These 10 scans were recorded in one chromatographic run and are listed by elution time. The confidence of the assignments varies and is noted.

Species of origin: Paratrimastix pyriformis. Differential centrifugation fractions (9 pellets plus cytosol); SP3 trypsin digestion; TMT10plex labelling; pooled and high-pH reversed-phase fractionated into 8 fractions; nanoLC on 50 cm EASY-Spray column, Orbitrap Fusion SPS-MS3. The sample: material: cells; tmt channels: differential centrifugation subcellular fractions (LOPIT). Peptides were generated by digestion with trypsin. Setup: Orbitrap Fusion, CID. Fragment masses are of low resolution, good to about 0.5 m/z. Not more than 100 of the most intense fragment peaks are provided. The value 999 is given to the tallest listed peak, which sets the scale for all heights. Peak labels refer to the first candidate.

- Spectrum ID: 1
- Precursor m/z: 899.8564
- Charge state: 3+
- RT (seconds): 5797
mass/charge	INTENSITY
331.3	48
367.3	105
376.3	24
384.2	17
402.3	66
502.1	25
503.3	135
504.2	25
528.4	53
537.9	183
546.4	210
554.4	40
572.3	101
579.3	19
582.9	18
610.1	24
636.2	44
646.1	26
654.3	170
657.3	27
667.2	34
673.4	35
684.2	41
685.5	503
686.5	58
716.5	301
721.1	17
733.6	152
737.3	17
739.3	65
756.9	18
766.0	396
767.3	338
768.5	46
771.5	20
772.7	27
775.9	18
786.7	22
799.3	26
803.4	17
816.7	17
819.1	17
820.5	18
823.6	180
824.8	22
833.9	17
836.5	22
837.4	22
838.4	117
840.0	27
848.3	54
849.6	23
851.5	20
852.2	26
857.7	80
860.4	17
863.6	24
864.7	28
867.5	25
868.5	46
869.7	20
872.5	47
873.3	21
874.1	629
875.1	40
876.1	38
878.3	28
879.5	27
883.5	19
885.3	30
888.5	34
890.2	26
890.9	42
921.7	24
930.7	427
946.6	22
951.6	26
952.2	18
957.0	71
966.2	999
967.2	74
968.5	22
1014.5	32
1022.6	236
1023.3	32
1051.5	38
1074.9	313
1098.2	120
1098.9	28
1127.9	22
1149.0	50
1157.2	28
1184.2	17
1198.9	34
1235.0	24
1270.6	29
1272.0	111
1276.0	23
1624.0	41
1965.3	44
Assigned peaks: y1+ +K[TMT6plex] 376.3, y2+ +K[TMT6plex] 733.6, y2++ 367.3, y5+ +PED 1074.9, y5++ 537.9, y7++ +VK[TMT6plex] 766.0, y8++ +D 823.6, y9++ +T 874.1, y10++ +L 930.7, y11++ +A 966.2, y12++ +L 1022.6, y13++ +C[Trioxidation] 1098.2, b1+ +[TMT6plex]-T 331.3, b2+ +A 402.3, b3+ +T 503.3, b4+ +C[Trioxidation] 654.3, b5+ +L 767.3, b6+ +A 838.4, b7+ +L 951.6, b11+ 1624.0, b4-H2O+ 636.2, y6++ or y2-NH3+ 716.5, b3+ isotope 504.2, b5+ isotope 768.5
Assignment: [TMT6plex]-TATC[Trioxidation]LALTDVK[TMT6plex]PEDK[TMT6plex]K[TMT6plex]
Confidence: 90%
Monoisotopic mass: 2696.5442 Da; Precursor error: +1.2 ppm; Backbone bonds with an ion: 12 of 15; From protein: 60S ribosomal protein L7a (PAPYR_7921, Q3SAE0); Residues the ladder does not order: V10-K11, P12-D14

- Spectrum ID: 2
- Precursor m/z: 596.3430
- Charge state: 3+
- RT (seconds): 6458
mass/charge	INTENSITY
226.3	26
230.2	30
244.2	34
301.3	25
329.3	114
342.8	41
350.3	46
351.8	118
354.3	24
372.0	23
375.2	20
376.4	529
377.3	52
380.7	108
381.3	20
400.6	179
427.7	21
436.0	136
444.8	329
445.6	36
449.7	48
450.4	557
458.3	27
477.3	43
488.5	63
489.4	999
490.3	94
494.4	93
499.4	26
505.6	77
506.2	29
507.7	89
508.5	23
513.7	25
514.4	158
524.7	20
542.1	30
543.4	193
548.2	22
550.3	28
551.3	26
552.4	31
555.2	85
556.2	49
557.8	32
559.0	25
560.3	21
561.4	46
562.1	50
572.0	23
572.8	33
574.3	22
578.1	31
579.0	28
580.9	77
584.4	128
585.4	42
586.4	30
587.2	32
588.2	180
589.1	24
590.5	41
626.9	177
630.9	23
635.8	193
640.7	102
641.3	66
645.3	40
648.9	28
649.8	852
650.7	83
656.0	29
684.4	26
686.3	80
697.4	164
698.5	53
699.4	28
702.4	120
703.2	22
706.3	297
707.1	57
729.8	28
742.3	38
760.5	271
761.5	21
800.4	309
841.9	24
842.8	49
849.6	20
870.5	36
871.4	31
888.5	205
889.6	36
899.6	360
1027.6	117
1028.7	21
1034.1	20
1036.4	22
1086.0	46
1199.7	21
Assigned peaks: y1+ +K[TMT6plex] 376.4, y2+ +L 489.4, y5+ +N[Deamidated]GV 760.5, y6+ +Q 888.5, y6++ 444.8, y7++ +V 494.4, b1+ +[TMT6plex]-V 329.3, b3+ +PE 555.2, b4+ +M 686.3, b5+ +N 800.4, b6+ +V 899.6, b6++ 450.4, b7+ +Q 1027.6, b7++ 514.4, b9+ +N[Deamidated]G 1199.7, b10++ +V 649.8, b11++ +L 706.3, b11-H2O++ 697.4, a1+ 301.3, y1+ isotope 377.3, y2+ isotope 490.3, y5+ isotope 761.5, y6+ isotope 889.6, b7+ isotope 1028.7
Assignment: [TMT6plex]-VPEMNVQN[Deamidated]GVLK[TMT6plex]
Confidence: 99%
Monoisotopic mass: 1786.0065 Da; Precursor error: +0.4 ppm; Backbone bonds with an ion: 9 of 11; From protein: Splicing factor 3B subunit 1 (PAPYR_8984, A0ABQ8UEZ7); Residues the ladder does not order: P2-E3, N8-G9

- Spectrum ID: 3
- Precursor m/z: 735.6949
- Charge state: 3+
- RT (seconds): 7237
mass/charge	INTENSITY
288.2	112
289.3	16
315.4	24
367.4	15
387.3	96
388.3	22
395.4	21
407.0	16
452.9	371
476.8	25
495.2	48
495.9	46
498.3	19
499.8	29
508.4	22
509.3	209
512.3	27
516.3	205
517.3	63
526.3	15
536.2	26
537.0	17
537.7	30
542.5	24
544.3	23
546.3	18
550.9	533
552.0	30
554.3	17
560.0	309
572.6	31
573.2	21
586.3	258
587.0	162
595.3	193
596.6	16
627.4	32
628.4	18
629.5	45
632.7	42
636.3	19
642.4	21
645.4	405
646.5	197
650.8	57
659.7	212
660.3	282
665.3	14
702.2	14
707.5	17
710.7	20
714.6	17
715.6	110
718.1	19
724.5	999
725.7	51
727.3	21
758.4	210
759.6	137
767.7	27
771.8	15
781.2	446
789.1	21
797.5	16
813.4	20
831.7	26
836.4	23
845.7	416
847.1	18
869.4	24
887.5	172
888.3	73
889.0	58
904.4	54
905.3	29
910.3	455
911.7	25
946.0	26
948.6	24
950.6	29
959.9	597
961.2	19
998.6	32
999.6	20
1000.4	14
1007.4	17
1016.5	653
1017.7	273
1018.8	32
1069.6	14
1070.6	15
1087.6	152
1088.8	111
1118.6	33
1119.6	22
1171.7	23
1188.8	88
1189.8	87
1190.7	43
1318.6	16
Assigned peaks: y2+ +IR 288.2, y3+ +V 387.3, y4+ +E 516.3, y5+ +Q[Deamidated] 645.4, y6+ +L 758.4, y7+ +E 887.5, y9+ +AE 1087.6, y9++ 544.3, y10+ +T 1188.8, y13++ +C[Carbamidomethyl]DL 789.1, b5+ 904.4, b5++ 452.9, b7+ +LT 1118.6, b7++ 560.0, b9+ +AE 1318.6, b9++ 659.7, b10++ +E 724.5, b11++ +L 781.2, b12++ +Q[Deamidated] 845.7, b13++ +E 910.3, y5-H2O+ 627.4, b10-H2O++ 715.6, b8++ or y10++ 595.3, y8+ or b15++ 1016.5, y3+ isotope 388.3, y4+ isotope 517.3, y5+ isotope 646.5, y7+ isotope 888.3, b5+ isotope 905.3, y9+ isotope 1088.8, b7+ isotope 1119.6
Assignment: [TMT6plex]-HFDC[Carbamidomethyl]DLTAEELQ[Deamidated]EVIR
Confidence: 99%
Monoisotopic mass: 2204.0622 Da; Precursor error: +0.3 ppm; Backbone bonds with an ion: 10 of 15; From protein: Pyruvate, phosphate dikinase (PPDK, A0SNX6); Residues the ladder does not order: H1-D3, C4-D5, A8-E9, I15-R16

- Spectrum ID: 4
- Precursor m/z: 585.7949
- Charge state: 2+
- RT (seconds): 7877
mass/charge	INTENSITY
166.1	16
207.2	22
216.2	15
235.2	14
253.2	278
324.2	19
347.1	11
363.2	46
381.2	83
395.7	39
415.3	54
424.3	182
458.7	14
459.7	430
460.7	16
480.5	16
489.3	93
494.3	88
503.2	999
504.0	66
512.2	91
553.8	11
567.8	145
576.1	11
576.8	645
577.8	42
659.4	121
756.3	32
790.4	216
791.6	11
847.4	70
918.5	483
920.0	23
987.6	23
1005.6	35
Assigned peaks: y1+ +F 166.1, y2+ +S 253.2, y3+ +A 324.2, y4+ +G 381.2, y7+ +PFM 756.3, b2+ +[TMT6plex]-AN 415.3, b5+ +PFM 790.4, b6+ +G 847.4, b7+ +A 918.5, b8+ +S 1005.6, y4-H2O+ 363.2, b8-H2O+ 987.6, b3-H2O+ or y5-H2O+ 494.3, y5+ or b3+ 512.2, b4+ or y6+ 659.4, p-H2O++ 576.8
Assignment: [TMT6plex]-ANPFMGASF
Confidence: 99%
Monoisotopic mass: 1169.5742 Da; Precursor error: +0.9 ppm; Backbone bonds with an ion: 5 of 8; From protein: 40S ribosomal protein S23 (PAPYR_5331, A0ABQ8UK59); Residues the ladder does not order: A1-N2, P3-M5

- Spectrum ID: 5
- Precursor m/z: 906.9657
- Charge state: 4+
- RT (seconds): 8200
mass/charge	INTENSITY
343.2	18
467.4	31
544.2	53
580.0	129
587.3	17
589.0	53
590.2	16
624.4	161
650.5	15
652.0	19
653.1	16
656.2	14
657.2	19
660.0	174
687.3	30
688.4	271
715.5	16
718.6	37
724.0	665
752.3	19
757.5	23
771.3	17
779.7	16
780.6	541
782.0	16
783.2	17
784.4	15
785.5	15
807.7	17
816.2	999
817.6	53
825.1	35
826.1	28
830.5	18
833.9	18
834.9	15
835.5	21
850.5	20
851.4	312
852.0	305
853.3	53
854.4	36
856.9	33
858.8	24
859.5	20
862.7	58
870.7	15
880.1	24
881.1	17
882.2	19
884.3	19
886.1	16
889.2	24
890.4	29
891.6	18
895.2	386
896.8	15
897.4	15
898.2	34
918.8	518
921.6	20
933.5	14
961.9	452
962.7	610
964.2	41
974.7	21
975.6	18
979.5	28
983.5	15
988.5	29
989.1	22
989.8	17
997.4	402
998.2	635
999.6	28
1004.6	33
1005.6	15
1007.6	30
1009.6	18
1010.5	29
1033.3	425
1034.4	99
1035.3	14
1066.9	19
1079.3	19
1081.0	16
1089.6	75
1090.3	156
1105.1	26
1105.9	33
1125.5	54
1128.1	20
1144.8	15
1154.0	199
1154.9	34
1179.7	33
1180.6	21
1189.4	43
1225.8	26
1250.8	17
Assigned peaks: y7+ 757.5, y9+ +IH 1007.6, y11+ +GD 1179.7, y19++ 918.8, y20++ +S 961.9, y21++ +A 997.4, y22++ +A 1033.3, y23++ +L 1089.6, y25++ +GA 1154.0, b7+ 1004.6, b10++ +TAA 624.4, b12++ +AG 688.4, b13++ +A 724.0, b14++ +L 780.6, b17++ +AAS 895.2, b11++ or y21-NH3+++ 660.0, b7+ isotope 1005.6, y11+ isotope 1180.6
Assignment: [TMT6plex]-LFDEQAATAAAGALAASPATMGGAAGDIHTEAIAPR via the M+1 peak
Confidence: 99%
Monoisotopic mass: 3622.8252 Da; Backbone bonds with an ion: 12 of 35; From protein: RNA cytidine acetyltransferase (PAPYR_795, A0ABQ8UV75); Residues the ladder does not order: L1-A7, T8-A10, P18-A25, G26-D27, I28-H29, T30-R36

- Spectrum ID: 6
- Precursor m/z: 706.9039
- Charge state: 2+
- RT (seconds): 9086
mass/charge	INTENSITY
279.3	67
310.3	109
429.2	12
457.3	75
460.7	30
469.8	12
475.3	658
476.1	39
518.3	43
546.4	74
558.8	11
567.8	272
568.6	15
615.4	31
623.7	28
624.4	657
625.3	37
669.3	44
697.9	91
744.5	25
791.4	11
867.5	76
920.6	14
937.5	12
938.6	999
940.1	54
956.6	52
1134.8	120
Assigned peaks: y2+ +LF 279.3, y4+ +PV 475.3, y5+ +A 546.4, y7+ +PT 744.5, y9+ +PD 956.6, b4+ 669.3, b6+ +PT 867.5, b7+ +A 938.6, b9+ +PV 1134.8, b7-H2O+ 920.6, p-H2O++ 697.9, y4+ isotope 476.1
Assignment: [TMT6plex]-NIPDPTAPVLF
Confidence: 99%
Monoisotopic mass: 1411.7914 Da; Precursor error: +1.3 ppm; Backbone bonds with an ion: 5 of 10; From protein: 60S ribosomal protein L7 (PAPYR_6524, A0ABQ8UI34); Residues the ladder does not order: N1-I2, P3-D4, P5-T6, P8-V9, L10-F11

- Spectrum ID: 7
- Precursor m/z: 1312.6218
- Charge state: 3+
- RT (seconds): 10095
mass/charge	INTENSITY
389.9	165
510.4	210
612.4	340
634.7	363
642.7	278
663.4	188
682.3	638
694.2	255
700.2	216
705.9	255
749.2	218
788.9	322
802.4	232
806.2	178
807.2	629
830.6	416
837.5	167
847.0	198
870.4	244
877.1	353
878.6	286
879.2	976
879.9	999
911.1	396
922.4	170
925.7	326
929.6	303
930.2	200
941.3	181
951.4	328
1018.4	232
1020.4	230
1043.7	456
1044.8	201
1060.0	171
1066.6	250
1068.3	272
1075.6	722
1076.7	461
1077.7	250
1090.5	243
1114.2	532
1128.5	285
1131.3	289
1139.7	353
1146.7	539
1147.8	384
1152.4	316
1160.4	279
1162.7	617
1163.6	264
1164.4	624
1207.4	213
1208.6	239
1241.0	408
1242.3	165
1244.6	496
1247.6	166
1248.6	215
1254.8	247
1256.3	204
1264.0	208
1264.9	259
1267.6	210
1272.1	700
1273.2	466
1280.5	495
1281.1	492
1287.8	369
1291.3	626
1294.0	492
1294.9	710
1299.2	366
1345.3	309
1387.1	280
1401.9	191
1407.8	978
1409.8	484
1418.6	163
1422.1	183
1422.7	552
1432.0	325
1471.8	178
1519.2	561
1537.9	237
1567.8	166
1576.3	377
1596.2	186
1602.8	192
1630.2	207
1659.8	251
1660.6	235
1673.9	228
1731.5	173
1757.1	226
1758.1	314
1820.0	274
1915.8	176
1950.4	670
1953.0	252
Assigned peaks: y10+ 1075.6, y11+ +A 1146.7, y12+ +F 1294.0, y15+ +PVL 1602.8, y15++ 802.4, y16+ +G 1659.8, y16++ 830.6, y17+ +P 1757.1, y17++ 879.2, y18++ +T 929.6, y23++ 1264.9, b3+ +[TMT6plex]-C[Carbamidomethyl]MI 634.7, b6+ +DMY 1043.7, b9+ +YSN 1407.8, b22-H2O++ 1422.1, b6+ isotope 1044.8, y10+ isotope 1076.7, y11+ isotope 1147.8, y16+ isotope 1660.6
Assignment: [TMT6plex]-C[Carbamidomethyl]MIDMYYSNWQDLQTPGPVLFAPTAGYQPADR via the M+1 peak
Confidence: 85%
Monoisotopic mass: 3933.8367 Da; Backbone bonds with an ion: 10 of 31; From protein: Pregnancy-associated plasma protein A (PAPYR_7678, A0ABQ8UCF1); Residues the ladder does not order: C1-I3, D4-Y6, Y7-N9, W10-Q14, P18-L20, P23-R32

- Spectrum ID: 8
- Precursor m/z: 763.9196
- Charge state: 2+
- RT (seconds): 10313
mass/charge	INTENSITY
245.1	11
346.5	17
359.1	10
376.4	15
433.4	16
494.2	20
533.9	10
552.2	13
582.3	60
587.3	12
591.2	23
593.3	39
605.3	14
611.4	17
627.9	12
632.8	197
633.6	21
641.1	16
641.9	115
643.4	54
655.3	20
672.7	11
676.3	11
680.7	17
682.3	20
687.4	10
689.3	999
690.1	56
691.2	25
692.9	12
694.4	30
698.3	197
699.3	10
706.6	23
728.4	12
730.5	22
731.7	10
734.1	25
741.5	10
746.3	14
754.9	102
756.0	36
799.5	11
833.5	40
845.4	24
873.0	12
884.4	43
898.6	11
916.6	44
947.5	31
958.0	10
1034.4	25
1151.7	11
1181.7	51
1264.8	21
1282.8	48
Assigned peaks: y6+ 694.4, b5+ 833.5, b6+ +N 947.5, b7+ +S 1034.4, b8+ +F 1181.7, b9+ +T 1282.8, b9-H2O+ 1264.8, p-H2O++ 754.9
Assignment: [TMT6plex]-EVEFVNSFTLL
Confidence: 90%
Monoisotopic mass: 1525.8231 Da; Precursor error: +1.0 ppm; Backbone bonds with an ion: 5 of 10; From protein: Obg-like ATPase 1 (PAPYR_10130, A0ABQ8U9G6); Residues the ladder does not order: E1-V5

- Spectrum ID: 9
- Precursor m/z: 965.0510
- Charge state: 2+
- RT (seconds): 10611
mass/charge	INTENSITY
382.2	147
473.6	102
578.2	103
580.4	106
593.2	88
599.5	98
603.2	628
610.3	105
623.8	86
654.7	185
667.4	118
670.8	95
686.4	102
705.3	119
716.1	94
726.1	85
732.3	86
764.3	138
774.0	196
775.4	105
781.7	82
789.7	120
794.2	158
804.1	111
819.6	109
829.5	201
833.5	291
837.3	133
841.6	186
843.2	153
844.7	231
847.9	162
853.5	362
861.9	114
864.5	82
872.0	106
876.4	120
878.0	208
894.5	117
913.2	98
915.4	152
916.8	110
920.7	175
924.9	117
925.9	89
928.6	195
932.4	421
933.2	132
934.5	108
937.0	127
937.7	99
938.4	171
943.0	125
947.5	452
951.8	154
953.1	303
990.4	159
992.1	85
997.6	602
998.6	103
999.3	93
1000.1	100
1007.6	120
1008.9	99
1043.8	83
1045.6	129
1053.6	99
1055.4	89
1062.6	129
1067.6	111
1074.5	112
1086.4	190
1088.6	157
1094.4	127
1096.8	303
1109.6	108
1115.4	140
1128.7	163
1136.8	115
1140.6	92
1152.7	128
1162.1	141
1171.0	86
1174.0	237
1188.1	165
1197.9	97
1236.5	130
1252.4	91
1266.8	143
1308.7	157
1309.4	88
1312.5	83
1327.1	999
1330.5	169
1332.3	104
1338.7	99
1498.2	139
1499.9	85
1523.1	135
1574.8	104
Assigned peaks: y6+ 603.2, y7+ +E 732.3, y8+ +T 833.5, y9+ +V 932.4, y11+ +GV 1088.6, b6+ 841.6, b8+ +GV 997.6, b9+ +V 1096.8, b10+ +T 1197.9, b11+ +E 1327.1, b13+ +PV 1523.1, y9+ isotope 933.2, b8+ isotope 998.6
Assignment: [TMT6plex]-NGTLLIGVVTEPVSLGM
Confidence: 65%

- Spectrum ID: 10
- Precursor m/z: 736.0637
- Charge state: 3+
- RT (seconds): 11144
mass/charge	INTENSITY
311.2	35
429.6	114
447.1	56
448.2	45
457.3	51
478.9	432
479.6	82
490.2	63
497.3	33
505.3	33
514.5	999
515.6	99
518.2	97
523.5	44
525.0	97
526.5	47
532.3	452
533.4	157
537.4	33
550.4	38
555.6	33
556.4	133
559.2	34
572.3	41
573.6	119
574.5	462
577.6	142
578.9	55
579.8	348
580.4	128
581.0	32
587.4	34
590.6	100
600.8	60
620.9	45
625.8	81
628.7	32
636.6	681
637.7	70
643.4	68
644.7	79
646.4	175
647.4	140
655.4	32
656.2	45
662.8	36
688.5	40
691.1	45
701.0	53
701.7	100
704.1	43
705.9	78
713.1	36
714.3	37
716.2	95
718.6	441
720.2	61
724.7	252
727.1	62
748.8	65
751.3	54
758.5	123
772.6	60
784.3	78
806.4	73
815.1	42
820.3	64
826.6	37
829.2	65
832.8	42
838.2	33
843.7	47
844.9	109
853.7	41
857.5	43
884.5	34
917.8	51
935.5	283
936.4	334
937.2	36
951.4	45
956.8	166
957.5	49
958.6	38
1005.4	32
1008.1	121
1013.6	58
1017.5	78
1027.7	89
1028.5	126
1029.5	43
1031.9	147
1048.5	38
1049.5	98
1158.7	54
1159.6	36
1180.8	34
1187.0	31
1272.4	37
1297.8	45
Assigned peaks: y4+ 532.3, y5+ +N 646.4, y8+ +N[Deamidated]SS 935.5, y9+ +L 1048.5, y9++ 525.0, y10++ +M 590.6, y11++ +A 625.8, b2+ +[TMT6plex]-NL 457.3, b3+ +V 556.4, b4+ +S 643.4, b5+ +D 758.5, b6+ +V 857.5, b7++ +V 478.9, b8+ +A 1027.7, b8++ 514.5, b9+ +M 1158.7, b9++ 579.8, b10++ +L 636.6, y4+ isotope 533.4, b9+ isotope 1159.6
Assignment: [TMT6plex]-NLVSDVVAMLN[Deamidated]SSNPFLR
Confidence: 90%
Competing matches: [TMT6plex]-NLVSDVVAMLNSSN[Deamidated]PFLR (prob. 10%)
The fragments leave the site open.
Monoisotopic mass: 2205.1666 Da; Precursor error: +1.2 ppm; Backbone bonds with an ion: 11 of 17; From protein: AP-3 complex subunit delta (PAPYR_1973, A0ABQ9YMM5); Residues the ladder does not order: N1-L2, N11-S13, P15-R18